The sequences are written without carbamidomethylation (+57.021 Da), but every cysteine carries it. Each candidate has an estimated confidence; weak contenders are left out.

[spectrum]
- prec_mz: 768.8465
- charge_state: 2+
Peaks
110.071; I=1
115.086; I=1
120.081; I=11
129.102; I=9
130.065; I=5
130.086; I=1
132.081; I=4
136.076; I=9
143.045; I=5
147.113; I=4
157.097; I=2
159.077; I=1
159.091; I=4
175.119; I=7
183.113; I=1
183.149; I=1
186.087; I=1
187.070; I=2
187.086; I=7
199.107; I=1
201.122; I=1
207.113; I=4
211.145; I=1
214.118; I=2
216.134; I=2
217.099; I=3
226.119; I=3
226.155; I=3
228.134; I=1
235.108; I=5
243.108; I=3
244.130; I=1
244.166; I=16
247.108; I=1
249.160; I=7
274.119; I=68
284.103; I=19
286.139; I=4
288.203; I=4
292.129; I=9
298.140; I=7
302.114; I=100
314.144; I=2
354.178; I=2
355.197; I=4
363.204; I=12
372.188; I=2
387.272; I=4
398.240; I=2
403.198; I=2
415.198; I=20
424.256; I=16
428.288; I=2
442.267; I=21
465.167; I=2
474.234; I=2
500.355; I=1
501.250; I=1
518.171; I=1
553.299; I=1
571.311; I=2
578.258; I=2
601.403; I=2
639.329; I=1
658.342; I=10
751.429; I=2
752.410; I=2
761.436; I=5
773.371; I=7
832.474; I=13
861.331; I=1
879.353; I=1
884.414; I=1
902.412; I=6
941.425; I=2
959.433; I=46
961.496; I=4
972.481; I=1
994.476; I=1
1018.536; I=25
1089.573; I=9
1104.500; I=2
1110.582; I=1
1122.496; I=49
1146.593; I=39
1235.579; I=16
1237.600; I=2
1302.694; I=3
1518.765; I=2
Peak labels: y1 +K at 147.113; y2 +P at 244.166; y4 +PT at 442.267; y5 +E at 571.311; y6 +S at 658.342; y7 +D at 773.371; y8 +E at 902.412; y9 +G at 959.433; y10 +Y at 1122.496; y11 +L at 1235.579; b2 +DW at 302.114; b3 +L at 415.198; b4 +Y at 578.258; b7 +GED at 879.353; y1-H2O at 129.102; y1-NH3 at 130.086; y2-H2O at 226.155; y4-H2O at 424.256; y5-H2O at 553.299; y9-H2O at 941.425; b2-H2O at 284.103; a2 at 274.119; int. GE-CO at 159.077; int. GE at 187.070; int. PT at 199.107; imm. Y at 136.076; imm. W at 159.091
ID: DWLYGEDSEPTPK
Estimated confidence: secure
Molecular formula: C69H97N15O25 | Share of listed intensity explained: 63% | Cleavages seen: 10 of 12 | Observed mass: 1535.678 Da | Order taken from the database: D1-W2, P10-T11

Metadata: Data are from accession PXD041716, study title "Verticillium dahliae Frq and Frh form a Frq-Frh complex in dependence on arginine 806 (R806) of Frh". Organism(s): Verticillium dahliae JR2. Sample conditions: strain: JR2; material: mycelium; medium: simulated xylem medium; time: 2 days; extract: GFP pull-down eluate. The peptides come from proteins digested with trypsin. Spectra were acquired on Q Exactive HF. Multiply charged fragments may be listed at their singly charged m/z, since the data were charge-deconvoluted.